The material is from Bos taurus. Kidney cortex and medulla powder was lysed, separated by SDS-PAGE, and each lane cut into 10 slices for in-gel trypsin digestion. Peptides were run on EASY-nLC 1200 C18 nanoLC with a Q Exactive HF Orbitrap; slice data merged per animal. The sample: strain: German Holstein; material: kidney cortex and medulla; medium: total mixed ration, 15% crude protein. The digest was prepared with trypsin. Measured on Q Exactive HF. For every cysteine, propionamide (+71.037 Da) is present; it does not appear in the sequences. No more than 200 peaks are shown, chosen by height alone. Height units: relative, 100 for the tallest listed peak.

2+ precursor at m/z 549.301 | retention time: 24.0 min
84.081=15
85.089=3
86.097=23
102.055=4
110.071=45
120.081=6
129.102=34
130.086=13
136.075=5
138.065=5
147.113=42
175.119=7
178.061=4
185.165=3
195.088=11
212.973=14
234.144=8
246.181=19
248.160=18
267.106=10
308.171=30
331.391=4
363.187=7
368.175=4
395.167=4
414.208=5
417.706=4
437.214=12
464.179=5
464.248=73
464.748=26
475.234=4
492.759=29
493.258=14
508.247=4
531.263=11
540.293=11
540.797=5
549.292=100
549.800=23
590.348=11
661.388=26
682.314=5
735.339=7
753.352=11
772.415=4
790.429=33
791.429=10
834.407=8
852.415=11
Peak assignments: y1 +K 147.11 | y2 +V 246.18 | y6 590.35 | y7 +A 661.39 | y8 +E 790.43 | y9^2+ +H 464.25 | y10^2+ +G 492.76 | b3 +LGH 308.17 | b4 +E 437.21 | b5 +A 508.25 | b8 +SGT 753.35 | b9 +V 852.42 | y1-18 129.10 | y1-17 130.09 | y8-18 772.42 | b8-18 735.34 | b8-18^2+ 368.18 | b9-18 834.41 | b9-18^2+ 417.71 | prec-18^2+ 540.29 | internal-GH 195.09 | internal-HE 267.11 | internal-GHEA 395.17 | imm. K-17 84.08 | imm. L/I 86.10 | imm. E 102.06 | imm. H 110.07 | y9^2+ 13C 464.75 | y10^2+ 13C 493.26 | prec-18^2+ 13C 540.80 | y8 13C 791.43
Peptide call: LGHEASGTVVK - 99%
Mods: none
Formula: C47H80N14O16
Cleavages seen: 8 of 10
From protein: Sorbitol dehydrogenase (SORD, Q58D31)
Organism: Bos taurus
Precursor neutral mass: 1096.587 Da
Peptide ends: one end was not made by the enzyme
Order not shown by the fragments: S6-T8